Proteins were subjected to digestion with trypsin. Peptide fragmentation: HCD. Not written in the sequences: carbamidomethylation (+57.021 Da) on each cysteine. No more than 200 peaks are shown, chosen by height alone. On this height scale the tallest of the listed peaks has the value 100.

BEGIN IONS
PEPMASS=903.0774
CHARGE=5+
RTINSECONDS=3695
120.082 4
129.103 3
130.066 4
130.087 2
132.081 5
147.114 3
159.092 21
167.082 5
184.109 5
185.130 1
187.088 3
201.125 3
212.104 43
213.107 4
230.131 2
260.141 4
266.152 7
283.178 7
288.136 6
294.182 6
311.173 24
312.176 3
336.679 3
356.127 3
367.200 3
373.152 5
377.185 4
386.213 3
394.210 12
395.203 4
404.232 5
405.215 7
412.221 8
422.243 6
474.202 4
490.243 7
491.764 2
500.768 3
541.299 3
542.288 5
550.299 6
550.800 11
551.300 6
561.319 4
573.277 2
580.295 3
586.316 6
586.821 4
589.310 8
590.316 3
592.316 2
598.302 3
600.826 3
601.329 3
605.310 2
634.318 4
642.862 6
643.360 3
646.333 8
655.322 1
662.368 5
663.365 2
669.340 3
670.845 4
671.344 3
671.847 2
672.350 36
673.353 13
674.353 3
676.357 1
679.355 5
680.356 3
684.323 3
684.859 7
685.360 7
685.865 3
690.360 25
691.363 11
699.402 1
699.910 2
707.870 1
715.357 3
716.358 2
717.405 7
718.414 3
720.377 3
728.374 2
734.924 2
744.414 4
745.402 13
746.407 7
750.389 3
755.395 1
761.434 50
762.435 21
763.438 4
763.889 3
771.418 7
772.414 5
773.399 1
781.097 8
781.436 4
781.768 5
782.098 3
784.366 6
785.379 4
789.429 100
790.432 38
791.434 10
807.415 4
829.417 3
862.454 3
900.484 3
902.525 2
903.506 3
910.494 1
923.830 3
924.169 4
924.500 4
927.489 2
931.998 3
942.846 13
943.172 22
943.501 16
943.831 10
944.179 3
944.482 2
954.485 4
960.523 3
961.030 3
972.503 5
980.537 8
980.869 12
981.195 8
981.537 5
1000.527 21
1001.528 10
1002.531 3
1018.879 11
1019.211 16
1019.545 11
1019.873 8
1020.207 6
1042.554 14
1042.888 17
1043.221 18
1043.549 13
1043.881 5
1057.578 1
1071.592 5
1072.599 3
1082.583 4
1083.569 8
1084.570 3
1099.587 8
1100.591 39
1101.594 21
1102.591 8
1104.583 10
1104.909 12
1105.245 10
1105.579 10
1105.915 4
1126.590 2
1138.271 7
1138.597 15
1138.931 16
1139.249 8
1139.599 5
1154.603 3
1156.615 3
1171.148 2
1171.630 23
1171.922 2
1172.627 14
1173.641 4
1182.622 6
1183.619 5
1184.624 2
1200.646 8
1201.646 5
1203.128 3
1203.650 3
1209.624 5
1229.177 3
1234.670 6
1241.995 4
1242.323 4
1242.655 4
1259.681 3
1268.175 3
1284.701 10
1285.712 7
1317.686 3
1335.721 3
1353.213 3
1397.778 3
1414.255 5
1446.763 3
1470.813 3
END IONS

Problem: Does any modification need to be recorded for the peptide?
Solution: None.

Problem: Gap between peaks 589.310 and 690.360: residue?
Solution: Observed 101.050, residue mass 101.048, matched to threonine (T).

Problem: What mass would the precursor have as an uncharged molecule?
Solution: That works out to 4510.351 Da: (m/z − 1.00728) × 5.

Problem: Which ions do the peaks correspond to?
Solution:
147.11	y1
294.18	y2
422.24	y3
634.32	y5
1100.59	y9
550.80	y9++
1171.63	y10
586.32	y10++
1284.70	y11
642.86	y11++
1397.78	y12
699.40	y12++
734.92	y13++
1171.15	y20++
781.10	y20+++
862.45	y22+++
923.83	y24+++
942.85	y25+++
980.54	y26+++
1018.88	y27+++
1042.55	y28+++
1104.58	y29+++
1138.27	y30+++
490.24	b4
589.31	b5
690.36	b6
789.43	b7
1000.53	b9
500.77	b9++
1099.59	b10
550.30	b10++
1200.65	b11
600.83	b11++
129.10	y1-H2O
130.09	y1-NH3
404.23	y3-H2O
405.22	y3-NH3
1083.57	y9-NH3
542.29	y9-NH3++
1154.60	y10-NH3
672.35	b6-H2O
336.68	b6-H2O++
771.42	b7-H2O
386.21	b7-H2O++
491.76	b9-H2O++
1082.58	b10-NH3
541.30	b10-H2O++
1182.62	b11-H2O
592.32	b11-NH3++
684.86	b12-H2O++
685.36	b12-NH3++
720.38	b13-H2O++
561.32	a5
662.37	a6
761.43	a7
184.11	PN-CO internal
185.13	AL internal
201.13	VT internal
212.10	PN internal
260.14	TW-CO internal
288.14	TW internal
311.17	VPN internal
373.15	WAD internal
412.22	TVPN internal
474.20	TWAD internal
598.30	PNVTW internal
669.34	PNVTWA internal
679.36	PVRNPD internal
120.08	imm(F)
159.09	imm(W)
213.11	PN internal iso1
312.18	VPN internal iso1
551.30	y9++ iso1
586.82	y10++ iso1
590.32	b5 iso1
601.33	b11++ iso1
643.36	y11++ iso1
663.37	a6 iso1
673.35	b6-H2O iso1
674.35	b6-H2O iso2
680.36	PVRNPD internal iso1
685.87	b12-NH3++ iso1
691.36	b6 iso1
699.91	y12++ iso1
762.44	a7 iso1
763.44	a7 iso2
781.44	y20+++ iso1
781.77	y20+++ iso2
782.10	y20+++ iso3
790.43	b7 iso1
791.43	b7 iso2
924.17	y24+++ iso1
924.50	y24+++ iso2
943.17	y25+++ iso1
943.50	y25+++ iso2
943.83	y25+++ iso3
980.87	y26+++ iso1
1001.53	b9 iso1
1002.53	b9 iso2
1019.21	y27+++ iso1
1019.55	y27+++ iso2
1019.87	y27+++ iso3
1042.89	y28+++ iso1
1043.22	y28+++ iso2
1043.55	y28+++ iso3
1084.57	y9-NH3 iso1
1101.59	y9 iso1
1102.59	y9 iso2
1104.91	y29+++ iso1
1105.25	y29+++ iso2
1105.58	y29+++ iso3
1138.60	y30+++ iso1
1138.93	y30+++ iso2
1172.63	y10 iso1
1173.64	y10 iso2
1183.62	b11-H2O iso1
1184.62	b11-H2O iso2
1201.65	b11 iso1
1285.71	y11 iso1

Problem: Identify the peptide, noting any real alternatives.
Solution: REGFVTVPNVTWADIGALEDIREELTMAILAPVRNPDQFK (0.99)

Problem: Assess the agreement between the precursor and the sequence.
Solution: Against the calculated m/z of 903.0737, the error is +4.2 ppm.